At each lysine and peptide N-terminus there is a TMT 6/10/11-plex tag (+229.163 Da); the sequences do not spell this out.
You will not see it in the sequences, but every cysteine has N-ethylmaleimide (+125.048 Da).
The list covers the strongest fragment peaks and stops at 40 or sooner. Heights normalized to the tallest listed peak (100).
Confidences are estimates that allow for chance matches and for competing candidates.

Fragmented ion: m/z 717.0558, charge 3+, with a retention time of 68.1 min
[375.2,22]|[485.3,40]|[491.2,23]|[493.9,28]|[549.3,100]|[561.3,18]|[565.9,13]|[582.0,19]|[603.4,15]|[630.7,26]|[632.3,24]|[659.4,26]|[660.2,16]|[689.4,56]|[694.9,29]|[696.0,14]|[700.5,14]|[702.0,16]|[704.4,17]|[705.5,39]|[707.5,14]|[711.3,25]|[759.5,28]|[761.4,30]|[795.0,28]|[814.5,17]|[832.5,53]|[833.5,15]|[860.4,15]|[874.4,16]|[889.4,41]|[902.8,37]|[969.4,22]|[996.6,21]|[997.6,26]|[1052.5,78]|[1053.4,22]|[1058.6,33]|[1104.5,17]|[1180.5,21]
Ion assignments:
561.3  y(5)
632.3  y(6) +A
761.4  y(7) +E
889.4  y(8) +Q
1052.5  y(9) +Y
1180.5  y(10) +Q
659.4  y(11)²⁺ +H
603.4  b(3) +FLL
704.4  b(4) +T
832.5  b(5) +Q
969.4  b(6) +H
485.3  b(6)²⁺
549.3  b(7)²⁺ +Q
694.9  b(9)²⁺ +YQ
759.5  b(10)²⁺ +E
795.0  b(11)²⁺ +A
860.4  b(12)²⁺ +M
814.5  b(5)-H2O
711.3  prec-H2O³⁺
833.5  b(5) M+1
1053.4  y(9) M+1
Rank 1: FLLTQHQYQEAMAALR - confident
Precursor error: +4.8 ppm
Bonds covered: 10 of 15
Protein: Solute carrier family 2, facilitated glucose transporter member 8 (Slc2a8, Q9JIF3)
Observed mass: 2148.146 Da
Residues the ladder does not order: F1-L3, A13-R16

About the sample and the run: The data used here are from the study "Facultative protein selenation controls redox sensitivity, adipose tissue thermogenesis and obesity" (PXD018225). The material is from Mus musculus. Digest: trypsin. Spectra from LTQ Orbitrap Velos, fragmentation method CID. Expect fragment mass errors of up to 0.5 m/z.